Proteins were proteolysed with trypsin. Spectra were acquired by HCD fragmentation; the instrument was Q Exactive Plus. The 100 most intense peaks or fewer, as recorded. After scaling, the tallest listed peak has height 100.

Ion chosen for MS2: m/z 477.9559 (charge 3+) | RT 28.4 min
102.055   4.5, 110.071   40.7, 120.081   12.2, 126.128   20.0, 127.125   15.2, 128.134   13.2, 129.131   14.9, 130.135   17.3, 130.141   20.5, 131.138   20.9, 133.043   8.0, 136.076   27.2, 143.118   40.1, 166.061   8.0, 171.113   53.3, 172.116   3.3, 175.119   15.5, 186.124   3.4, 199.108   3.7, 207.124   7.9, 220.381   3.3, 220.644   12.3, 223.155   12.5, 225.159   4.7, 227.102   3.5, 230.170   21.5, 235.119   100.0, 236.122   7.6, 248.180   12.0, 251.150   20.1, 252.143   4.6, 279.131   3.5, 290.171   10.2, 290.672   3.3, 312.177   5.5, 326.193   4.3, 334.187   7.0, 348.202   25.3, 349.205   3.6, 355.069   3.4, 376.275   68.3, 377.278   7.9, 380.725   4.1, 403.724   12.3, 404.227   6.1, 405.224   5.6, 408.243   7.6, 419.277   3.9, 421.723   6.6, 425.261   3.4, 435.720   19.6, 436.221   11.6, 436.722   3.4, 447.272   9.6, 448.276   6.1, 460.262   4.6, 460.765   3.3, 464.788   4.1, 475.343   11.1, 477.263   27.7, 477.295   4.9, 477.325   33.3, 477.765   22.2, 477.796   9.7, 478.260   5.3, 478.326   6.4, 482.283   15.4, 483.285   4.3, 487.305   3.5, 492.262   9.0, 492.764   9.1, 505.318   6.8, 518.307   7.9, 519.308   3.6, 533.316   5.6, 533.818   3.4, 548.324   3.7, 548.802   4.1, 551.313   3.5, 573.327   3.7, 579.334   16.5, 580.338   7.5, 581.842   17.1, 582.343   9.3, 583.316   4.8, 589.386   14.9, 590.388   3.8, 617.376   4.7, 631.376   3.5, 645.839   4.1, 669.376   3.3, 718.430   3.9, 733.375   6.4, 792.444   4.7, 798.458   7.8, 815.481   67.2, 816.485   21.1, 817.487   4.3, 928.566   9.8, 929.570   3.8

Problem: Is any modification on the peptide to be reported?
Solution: Yes. Reportable: a TMT 6/10/11-plex tag on K11.

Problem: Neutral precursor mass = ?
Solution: The calculation (m/z − 1.00728) × 3 returns 1430.846 Da.

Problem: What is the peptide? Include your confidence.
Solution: VAVPHLPENVK[+229.1629]
Assignment confidence: near certain

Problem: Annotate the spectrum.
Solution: 376.275 y1, 815.481 y5, 171.113 b2, 110.071 Imm-H, 143.118 a2, 348.202 int. PHL, 230.170 cleaved tag, 816.485 y5 isotope, 131.138 reporter, 130.141 reporter, 126.128 reporter, 130.135 reporter, 581.842 y8(2+), 127.125 reporter, 129.131 reporter, 589.386 y3, 128.134 reporter, 475.343 y2, 928.566 y6, 447.272 int. VPHL, 582.343 y8(2+) isotope, 377.278 y1 isotope, 798.458 y5-NH3, 408.243 y5(2+), 334.187 int. VPH, 448.276 int. VPHL isotope, 533.316 y7(2+), 405.224 int. AVPH, 617.376 b6, 102.055 Imm-E, 817.487 y5 2nd isotope, 464.788 y6(2+), 718.430 y4, 929.570 y6 isotope, 590.388 y3 isotope, 573.327 y8-NH3(2+), 349.205 int. PHL isotope, 631.376 y9(2+), 533.818 y7(2+) isotope, 172.116 b2 isotope

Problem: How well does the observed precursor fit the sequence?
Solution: Computed m/z 477.9556, giving +0.7 ppm error.

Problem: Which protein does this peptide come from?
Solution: 3-isopropylmalate dehydratase large subunit (leuC, A0A6P1ZH56), residues 272 to 282.